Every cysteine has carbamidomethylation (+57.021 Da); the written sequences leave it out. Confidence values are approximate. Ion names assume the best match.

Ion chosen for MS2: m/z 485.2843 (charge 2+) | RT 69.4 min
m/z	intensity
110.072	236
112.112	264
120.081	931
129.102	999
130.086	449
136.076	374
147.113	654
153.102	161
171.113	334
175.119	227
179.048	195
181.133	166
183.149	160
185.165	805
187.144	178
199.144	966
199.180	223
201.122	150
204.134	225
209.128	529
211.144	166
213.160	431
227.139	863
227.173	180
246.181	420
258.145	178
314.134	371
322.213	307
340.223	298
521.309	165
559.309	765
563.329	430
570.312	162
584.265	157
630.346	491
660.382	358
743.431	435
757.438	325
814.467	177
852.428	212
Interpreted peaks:
- y1, 147.113
- y2, 246.181
- y5, 559.309
- y6, 630.346
- y7, 743.431
- b2, 227.139
- b3, 340.223
- y1-H2O, 129.102
- y1-NH3, 130.086
- b2-H2O, 209.128
- b3-H2O, 322.213
- a1, 112.112
- a2, 199.144
- internal SL, 201.122
- internal PTD, 314.134
Best match: [Delta:H(2)C(2)]-ISLAPTDVK
Probability correct: 85%
Calculated monoisotopic mass: 968.5542 Da
Share of listed intensity explained: 53%
Bond coverage: 5 of 8
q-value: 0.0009
From protein: Ataxin-2-like protein (ATXN2L, Q8WWM7)
Protein positions: 499-507
Measured neutral mass: 968.554 Da

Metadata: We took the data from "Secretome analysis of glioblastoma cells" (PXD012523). This sample is of Homo sapiens origin. The study asks which proteins glioblastoma cells secrete under hypoxia in a PERK-dependent way. Conditioned serum-free media from LN308 cells were collected after 72 h under hypoxia or normoxia, with or without the PERK inhibitor GSK2606414, and analysed by label-free shotgun proteomics. Conditions of this sample: strain: LN308 glioblastoma cell line; material: conditioned medium (secretome); medium: serum-free DMEM; extract: ethanol-precipitated proteins, tryptic digest. Protease used: trypsin. Instrument | Q Exactive.